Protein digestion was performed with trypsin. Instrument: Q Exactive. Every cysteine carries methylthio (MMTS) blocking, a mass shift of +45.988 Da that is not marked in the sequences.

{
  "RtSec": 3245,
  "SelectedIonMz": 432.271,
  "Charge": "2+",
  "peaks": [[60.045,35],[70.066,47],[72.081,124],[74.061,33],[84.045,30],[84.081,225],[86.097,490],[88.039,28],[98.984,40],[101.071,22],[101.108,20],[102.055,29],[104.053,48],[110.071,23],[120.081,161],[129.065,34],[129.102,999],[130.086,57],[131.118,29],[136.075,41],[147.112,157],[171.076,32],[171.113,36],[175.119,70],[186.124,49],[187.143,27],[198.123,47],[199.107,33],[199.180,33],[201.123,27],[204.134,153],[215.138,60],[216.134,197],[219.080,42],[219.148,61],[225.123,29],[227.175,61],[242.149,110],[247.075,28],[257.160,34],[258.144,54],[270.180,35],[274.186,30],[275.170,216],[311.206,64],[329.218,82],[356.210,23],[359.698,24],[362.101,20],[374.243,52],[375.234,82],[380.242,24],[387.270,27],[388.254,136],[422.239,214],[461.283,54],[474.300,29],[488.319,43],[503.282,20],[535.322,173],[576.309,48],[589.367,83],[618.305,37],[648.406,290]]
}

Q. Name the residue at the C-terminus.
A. K, that is, lysine.

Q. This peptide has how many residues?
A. Length: 8 residues.

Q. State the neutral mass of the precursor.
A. 862.527 Da [(m/z − 1.00728) × 2].

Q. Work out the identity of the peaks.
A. 60.045 = Imm-S | 84.081 = Imm-K-NH3 | 86.097 = Imm-L/I | 101.108 = a1 | 120.081 = Imm-F | 129.102 = y1-H2O | 130.086 = y1-NH3 | 147.112 = y1 | 198.123 = b2-H2O | 199.107 = b2-NH3 | 216.134 = b2 | 242.149 = LGA internal | 311.206 = b3-H2O | 329.218 = b3 | 422.239 = y4 | 535.322 = y5 | 648.406 = y6

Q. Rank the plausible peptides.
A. {"KSLLGAFK": 0.90}

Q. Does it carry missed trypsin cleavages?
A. The sequence shows 1: after K1.

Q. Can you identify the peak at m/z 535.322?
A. The m/z 535.322 peak is y5, meaning the last 5 residues (LGAFK), charge 1+.

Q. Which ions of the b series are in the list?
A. b2 and b3.